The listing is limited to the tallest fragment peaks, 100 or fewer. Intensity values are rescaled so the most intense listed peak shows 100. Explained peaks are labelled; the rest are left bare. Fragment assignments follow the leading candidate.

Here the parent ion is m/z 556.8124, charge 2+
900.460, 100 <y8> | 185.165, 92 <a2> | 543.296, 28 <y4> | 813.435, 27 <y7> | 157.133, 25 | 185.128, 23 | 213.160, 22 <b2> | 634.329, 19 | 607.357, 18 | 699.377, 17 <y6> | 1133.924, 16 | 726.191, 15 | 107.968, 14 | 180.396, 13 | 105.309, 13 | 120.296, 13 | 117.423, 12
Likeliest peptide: VLSNGVQFSR[Label:13C(6)] (probable, 85%)
Modifications: a heavy SILAC label on R10; Chemical formula: C42[13C]6H79N15O15; Precursor mass error: +1.9 ppm; Share of listed intensity explained: 61%; Bond coverage: 4 of 9; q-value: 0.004; Protein: Galactose mutarotase (GALM, Q96C23); Location: 122-131; Taxon: Homo sapiens; Precursor neutral mass: 1111.610 Da; Order not shown by the fragments: V1-L2, G5-V6, Q7-R10

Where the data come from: The sample was prepared from Homo sapiens. The sample: strain: MKN-45; material: cells; health: stomach cancer; fraction: fraction 7. The proteins had been digested by trypsin. Instrument and fragmentation method: Q Exactive, HCD.